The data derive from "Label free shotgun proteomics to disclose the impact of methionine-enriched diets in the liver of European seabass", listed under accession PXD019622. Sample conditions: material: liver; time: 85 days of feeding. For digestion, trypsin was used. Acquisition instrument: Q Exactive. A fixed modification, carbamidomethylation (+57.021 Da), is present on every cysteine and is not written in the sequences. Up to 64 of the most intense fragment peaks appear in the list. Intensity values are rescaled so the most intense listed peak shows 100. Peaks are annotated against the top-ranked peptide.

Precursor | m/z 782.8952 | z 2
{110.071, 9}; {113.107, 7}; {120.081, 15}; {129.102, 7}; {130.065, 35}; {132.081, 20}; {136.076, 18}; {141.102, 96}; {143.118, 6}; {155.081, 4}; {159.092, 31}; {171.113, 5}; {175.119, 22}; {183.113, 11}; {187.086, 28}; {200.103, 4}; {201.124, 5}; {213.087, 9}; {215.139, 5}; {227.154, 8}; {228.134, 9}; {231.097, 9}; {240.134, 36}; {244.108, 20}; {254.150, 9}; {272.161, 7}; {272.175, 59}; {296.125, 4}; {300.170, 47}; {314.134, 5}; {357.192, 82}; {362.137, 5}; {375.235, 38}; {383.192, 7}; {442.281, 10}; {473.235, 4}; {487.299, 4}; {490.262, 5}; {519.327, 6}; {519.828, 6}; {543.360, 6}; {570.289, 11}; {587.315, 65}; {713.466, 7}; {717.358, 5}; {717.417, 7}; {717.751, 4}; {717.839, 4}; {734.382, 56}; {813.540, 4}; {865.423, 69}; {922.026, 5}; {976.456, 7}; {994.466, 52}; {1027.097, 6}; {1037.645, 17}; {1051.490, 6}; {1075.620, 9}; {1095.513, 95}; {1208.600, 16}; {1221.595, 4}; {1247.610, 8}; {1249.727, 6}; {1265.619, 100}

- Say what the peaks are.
  175.119  y1
375.235  y3
490.262  y4
587.315  y5
734.382  y6
865.423  y7
994.466  y8
1095.513  y9
1208.600  y10
1265.619  y11
300.170  b2
357.192  b3
473.235  y4-NH3
570.289  y5-NH3
717.358  y6-NH3
976.456  y8-H2O
1247.610  y11-H2O
717.839  y12-NH3²⁺
272.175  a2
143.118  GL-CO internal
171.113  GL internal
183.113  TV-H2O internal
201.124  TV internal
213.087  PD internal
215.139  LT internal
231.097  TE internal
244.108  WG internal
254.150  GLT-H2O internal
272.161  GLT internal
296.125  PDT-H2O internal
314.134  PDT internal
362.137  TEM internal
120.081  Imm-F
159.092  Imm-W

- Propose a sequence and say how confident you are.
  LWGLTEMFPDTVR
Assignment confidence: high, 99%

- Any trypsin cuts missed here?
  None present.

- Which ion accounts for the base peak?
  m/z 1265.619 is y11: the last 11 residues (GLTEMFPDTVR), charge 1+.